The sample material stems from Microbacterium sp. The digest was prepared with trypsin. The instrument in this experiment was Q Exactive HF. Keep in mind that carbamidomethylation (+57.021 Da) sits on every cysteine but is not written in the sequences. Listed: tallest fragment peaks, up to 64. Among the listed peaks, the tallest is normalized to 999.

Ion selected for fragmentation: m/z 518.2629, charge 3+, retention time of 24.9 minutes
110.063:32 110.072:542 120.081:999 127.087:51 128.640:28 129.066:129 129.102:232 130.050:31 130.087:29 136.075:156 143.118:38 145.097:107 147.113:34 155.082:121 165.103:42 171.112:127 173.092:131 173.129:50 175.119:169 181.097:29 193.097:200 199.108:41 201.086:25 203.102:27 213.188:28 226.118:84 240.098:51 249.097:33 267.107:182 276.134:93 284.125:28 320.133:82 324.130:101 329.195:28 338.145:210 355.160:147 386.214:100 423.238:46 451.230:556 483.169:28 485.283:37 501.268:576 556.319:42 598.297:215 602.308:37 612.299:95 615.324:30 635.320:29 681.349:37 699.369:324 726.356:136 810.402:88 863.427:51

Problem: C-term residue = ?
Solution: Lysine (K).

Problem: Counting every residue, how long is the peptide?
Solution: The peptide has 14 residues.

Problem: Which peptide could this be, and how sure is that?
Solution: HEAIFQQPTPGAEK
Reliability: very strong
Other candidates: none in contention

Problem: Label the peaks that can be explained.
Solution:
| m/z | ion |
|---|---|
| 147.113 | y(1) +K |
| 501.268 | y(5) |
| 602.308 | y(6) +T |
| 699.369 | y(7) +P |
| 267.107 | b(2) +HE |
| 338.145 | b(3) +A |
| 451.230 | b(4) +I |
| 226.118 | b(4)^2 |
| 598.297 | b(5) +F |
| 726.356 | b(6) +Q |
| 129.102 | y(1)-H2O |
| 130.087 | y(1)-NH3 |
| 681.349 | y(7)-H2O |
| 810.402 | y(8)-NH3 |
| 635.320 | y(12)-NH3^2 |
| 249.097 | b(2)-H2O |
| 320.133 | b(3)-H2O |
| 423.238 | a(4) |
| 127.087 | PG-CO internal |
| 129.066 | GA internal |
| 155.082 | PG internal |
| 171.112 | PT-CO internal |
| 173.092 | EA-CO internal |
| 181.097 | PT-H2O internal |
| 199.108 | PT internal |
| 201.086 | EA internal |
| 276.134 | FQ internal |
| 355.160 | PGAE internal |
| 110.072 | Imm-H |
| 120.081 | Imm-F |

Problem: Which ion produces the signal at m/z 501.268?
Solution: m/z 501.268 corresponds to y(5), i.e. the last 5 residues (PGAEK), charge 1+.

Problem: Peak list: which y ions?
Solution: y1, y5, y6 and y7.

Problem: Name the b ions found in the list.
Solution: b2, b3, b4, b5 and b6.